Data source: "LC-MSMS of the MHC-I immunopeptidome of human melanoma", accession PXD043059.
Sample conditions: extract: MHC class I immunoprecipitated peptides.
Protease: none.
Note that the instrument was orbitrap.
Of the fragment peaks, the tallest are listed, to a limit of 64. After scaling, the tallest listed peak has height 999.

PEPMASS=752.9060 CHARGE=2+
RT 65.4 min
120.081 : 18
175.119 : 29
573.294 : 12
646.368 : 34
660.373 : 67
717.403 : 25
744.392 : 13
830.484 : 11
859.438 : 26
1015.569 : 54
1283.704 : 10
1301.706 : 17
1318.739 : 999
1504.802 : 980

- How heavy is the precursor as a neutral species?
  Evaluating 2 × (m/z − 1.00728) gives 1503.797 Da.

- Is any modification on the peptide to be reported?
  No modifications to list.

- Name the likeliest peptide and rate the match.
  ADFRGQLAPVFQR 0.99

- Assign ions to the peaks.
  y1+ +R at 175.119; y5+ at 646.368; y6+ +A at 717.403; y7+ +L at 830.484; y9+ +GQ at 1015.569; y11+ +FR at 1318.739; b8+ at 859.438; y11-NH3+ at 1301.706; p-NH3++ at 744.392; p+ at 1504.802; Imm-F at 120.081

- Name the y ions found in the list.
  y1, y5, y6, y7, y9 and y11.

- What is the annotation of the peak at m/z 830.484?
  The m/z 830.484 peak is y7+, meaning the last 7 residues (LAPVFQR), charge 1+.

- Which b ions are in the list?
  b8.